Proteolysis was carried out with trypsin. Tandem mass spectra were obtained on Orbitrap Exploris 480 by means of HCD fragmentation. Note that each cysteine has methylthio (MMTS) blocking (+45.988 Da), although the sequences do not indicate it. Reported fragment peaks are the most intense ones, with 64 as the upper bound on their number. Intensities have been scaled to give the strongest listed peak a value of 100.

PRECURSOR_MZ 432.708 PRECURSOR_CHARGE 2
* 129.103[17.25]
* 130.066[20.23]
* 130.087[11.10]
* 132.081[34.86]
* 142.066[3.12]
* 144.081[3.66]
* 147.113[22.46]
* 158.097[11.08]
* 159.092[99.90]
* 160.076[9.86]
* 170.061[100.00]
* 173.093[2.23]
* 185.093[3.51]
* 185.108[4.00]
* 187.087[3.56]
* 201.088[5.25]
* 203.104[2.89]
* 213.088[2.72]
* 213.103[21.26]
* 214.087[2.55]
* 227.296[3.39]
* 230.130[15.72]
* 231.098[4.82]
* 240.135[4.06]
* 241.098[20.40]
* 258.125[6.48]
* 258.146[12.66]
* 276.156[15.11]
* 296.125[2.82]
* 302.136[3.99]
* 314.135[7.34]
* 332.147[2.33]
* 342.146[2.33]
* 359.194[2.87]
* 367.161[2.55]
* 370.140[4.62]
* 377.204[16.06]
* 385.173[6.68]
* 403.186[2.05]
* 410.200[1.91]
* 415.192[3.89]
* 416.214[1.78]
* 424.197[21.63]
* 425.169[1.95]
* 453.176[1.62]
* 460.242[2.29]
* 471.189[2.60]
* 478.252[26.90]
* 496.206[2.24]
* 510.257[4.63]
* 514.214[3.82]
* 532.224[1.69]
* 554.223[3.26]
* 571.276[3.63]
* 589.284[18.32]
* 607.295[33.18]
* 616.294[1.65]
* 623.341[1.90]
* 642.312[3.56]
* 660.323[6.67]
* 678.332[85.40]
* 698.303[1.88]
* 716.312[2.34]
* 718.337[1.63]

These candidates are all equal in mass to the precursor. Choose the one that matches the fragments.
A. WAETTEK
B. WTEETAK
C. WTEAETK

The answer is A, WAETTEK. A count of matched b and y ions gives 7 for A, 2 for B and 3 for C.

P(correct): 0.99
Peak labels: imm W at 159.092 | y6 at 678.332 | y5 at 607.295 | y4 at 478.252 | y1 at 147.113 | prec-17^2 at 424.197 | y5-18 at 589.284 | y1-18 at 129.103 | y3 at 377.204 | a2 at 230.130 | y2 at 276.156 | y2-18 at 258.146 | y1-17 at 130.087 | int ETT-18 at 314.135 | y6-18 at 660.323 | b2 at 258.125 | int AE at 201.088 | int ET at 231.098 | int AET at 302.136 | int TT-18 at 185.093 | int TT at 203.104 | y3-18 at 359.194 | int ET-18 at 213.088 | int ETT at 332.147 | y4-18 at 460.242 | int AE-28 at 173.093 | int AETT at 403.186